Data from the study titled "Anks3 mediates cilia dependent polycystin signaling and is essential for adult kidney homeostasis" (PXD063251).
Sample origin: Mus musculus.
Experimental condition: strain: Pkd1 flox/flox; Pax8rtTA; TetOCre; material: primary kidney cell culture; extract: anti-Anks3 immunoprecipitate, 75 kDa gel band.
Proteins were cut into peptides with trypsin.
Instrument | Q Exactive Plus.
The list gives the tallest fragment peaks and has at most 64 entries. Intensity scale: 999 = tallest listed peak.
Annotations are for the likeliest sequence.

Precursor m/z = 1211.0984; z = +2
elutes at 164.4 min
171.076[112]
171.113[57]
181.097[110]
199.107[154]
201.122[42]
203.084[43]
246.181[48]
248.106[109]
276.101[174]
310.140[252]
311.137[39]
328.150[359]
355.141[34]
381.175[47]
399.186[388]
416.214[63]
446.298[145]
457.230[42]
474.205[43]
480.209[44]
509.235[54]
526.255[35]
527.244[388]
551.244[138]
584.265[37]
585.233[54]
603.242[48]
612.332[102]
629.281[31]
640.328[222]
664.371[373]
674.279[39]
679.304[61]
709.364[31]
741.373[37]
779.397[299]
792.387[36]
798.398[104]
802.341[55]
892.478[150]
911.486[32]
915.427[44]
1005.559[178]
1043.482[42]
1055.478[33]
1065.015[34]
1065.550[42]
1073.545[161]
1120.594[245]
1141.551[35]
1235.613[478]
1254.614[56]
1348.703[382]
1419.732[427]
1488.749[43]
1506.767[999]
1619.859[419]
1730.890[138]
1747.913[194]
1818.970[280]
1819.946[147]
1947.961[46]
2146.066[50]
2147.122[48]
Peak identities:
m/z 246.18: y2
m/z 446.30: y4
m/z 664.37: y6
m/z 779.40: y7
m/z 892.48: y8
m/z 1005.56: y9
m/z 1120.59: y10
m/z 1235.61: y11
m/z 1348.70: y12
m/z 1419.73: y13
m/z 1506.77: y14
m/z 1619.86: y15
m/z 1747.91: y16
m/z 1818.97: y17
m/z 1947.96: y18
m/z 2146.07: y20
m/z 1073.55: y20²⁺
m/z 276.10: b2
m/z 474.21: b4
m/z 603.24: b5
m/z 674.28: b6
m/z 802.34: b7
m/z 915.43: b8
m/z 1488.75: y14-H2O
m/z 1730.89: y16-NH3
m/z 355.14: b3-H2O
m/z 585.23: b5-H2O
m/z 1055.48: b10-H2O
m/z 248.11: a2
m/z 171.11: internal TP-CO
m/z 181.10: internal TP-H2O
m/z 199.11: internal TP
m/z 201.12: internal LS
m/z 310.14: internal PTE-H2O
m/z 328.15: internal PTE
m/z 399.19: internal PTEA
m/z 457.23: internal IDDL
m/z 527.24: internal PTEAQ
m/z 640.33: internal PTEAQL
Putative IDs:
  C[+71.0371]TPTEAQLSAIDDLIDSMSLVK	75%
  another sequence or form	25%